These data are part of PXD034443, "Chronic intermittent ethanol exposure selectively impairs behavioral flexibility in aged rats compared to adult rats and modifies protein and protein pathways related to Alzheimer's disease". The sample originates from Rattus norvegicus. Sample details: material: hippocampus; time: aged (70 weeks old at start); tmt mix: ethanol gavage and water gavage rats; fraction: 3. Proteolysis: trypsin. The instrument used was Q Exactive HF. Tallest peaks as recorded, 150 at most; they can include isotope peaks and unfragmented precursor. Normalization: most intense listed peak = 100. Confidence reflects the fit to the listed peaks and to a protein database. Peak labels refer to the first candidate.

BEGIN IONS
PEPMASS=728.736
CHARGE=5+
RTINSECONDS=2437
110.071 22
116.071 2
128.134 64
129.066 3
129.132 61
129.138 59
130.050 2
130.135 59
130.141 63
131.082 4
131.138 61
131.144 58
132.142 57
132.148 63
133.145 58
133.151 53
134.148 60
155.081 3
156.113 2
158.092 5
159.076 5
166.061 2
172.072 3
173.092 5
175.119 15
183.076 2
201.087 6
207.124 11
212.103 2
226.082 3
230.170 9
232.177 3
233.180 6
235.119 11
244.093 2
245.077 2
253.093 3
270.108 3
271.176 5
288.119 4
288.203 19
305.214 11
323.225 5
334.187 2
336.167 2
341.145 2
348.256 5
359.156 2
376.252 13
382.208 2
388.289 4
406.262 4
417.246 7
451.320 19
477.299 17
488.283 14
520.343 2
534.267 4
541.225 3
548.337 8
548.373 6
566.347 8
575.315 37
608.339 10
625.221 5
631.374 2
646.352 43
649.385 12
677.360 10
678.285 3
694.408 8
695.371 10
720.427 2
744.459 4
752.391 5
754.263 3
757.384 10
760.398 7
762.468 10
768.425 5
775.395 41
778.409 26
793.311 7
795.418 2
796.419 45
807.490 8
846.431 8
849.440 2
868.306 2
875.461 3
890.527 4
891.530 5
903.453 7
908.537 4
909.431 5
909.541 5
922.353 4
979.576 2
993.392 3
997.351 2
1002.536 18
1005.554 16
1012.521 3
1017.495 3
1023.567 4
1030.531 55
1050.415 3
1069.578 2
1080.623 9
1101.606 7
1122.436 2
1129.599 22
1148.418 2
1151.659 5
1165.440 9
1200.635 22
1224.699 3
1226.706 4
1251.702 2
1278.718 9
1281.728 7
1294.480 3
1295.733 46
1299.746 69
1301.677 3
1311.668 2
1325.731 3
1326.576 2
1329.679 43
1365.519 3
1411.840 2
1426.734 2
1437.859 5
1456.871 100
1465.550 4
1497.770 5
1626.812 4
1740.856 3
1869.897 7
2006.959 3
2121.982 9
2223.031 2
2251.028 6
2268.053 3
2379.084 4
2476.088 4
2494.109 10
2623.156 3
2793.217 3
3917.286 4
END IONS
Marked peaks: 110.071 = imm(H), 128.134 = reporter ion, 129.066 = int(GA), 129.132 = reporter ion, 129.138 = reporter ion, 130.135 = reporter ion, 130.141 = reporter ion, 131.082 = int(AS-CO), 131.138 = reporter ion, 131.144 = reporter ion, 132.142 = reporter ion, 132.148 = reporter ion, 133.145 = reporter ion, 133.151 = reporter ion, 134.148 = reporter ion, 158.092 = y1-NH3, 159.076 = int(AS), 172.072 = int(NG), 173.092 = int(AE-CO), 175.119 = y1, 183.076 = int(AE-H2O), 201.087 = int(AE), 207.124 = int(PH-CO), 226.082 = int(EN-H2O), 235.119 = int(PH), 244.093 = int(EN), 245.077 = int(DE), 253.093 = int(HD), 270.108 = int(EAS-H2O), 271.176 = y2-NH3, 288.119 = int(EAS), 288.203 = y2, 305.214 = cleaved tag, 334.187 = int(PHV), 336.167 = int(TPH), 359.156 = int(AEAS), 406.262 = b1, 417.246 = y3, 477.299 = b2, 488.283 = y4, 534.267 = int(PHVAE), 541.225 = int(PAENE), 575.315 = y5, 608.339 = b3, 646.352 = y6, 677.360 = b4-H2O, 678.285 = int(PAENEH), 695.371 = b4, 757.384 = y7-H2O, 768.425 = a5, 775.395 = y7, 778.409 = b5-H2O, 796.419 = b5, 846.431 = y8, 875.461 = b6-H2O, 903.453 = y9, 1002.536 = a7, 1012.521 = b7-H2O, 1017.495 = y10, 1030.531 = b7, 1101.606 = a8, 1129.599 = b8, 1200.635 = b9, 1301.677 = a10, 1311.668 = b10-H2O, 1329.679 = b10, 1426.734 = b11, 1497.770 = b12, 1626.812 = b13, 1740.856 = b14, 1869.897 = b15, 2006.959 = b16, 2121.982 = b17, 2223.031 = a18, 2251.028 = b18, 2379.084 = b19, 2476.088 = b20-H2O, 2494.109 = b20, 2623.156 = b21
Putative IDs:
#1 [TMTpro]-TAMSTPHVAEPAENEHDEQDENGAEASAELR | confident
Mods: a TMTpro tag on the N-terminus
Theoretical neutral mass: 3638.6352 Da
Intensity explained: 72%
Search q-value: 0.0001
Protein match: Moesin (Msn, O35763)
Organism: Rattus norvegicus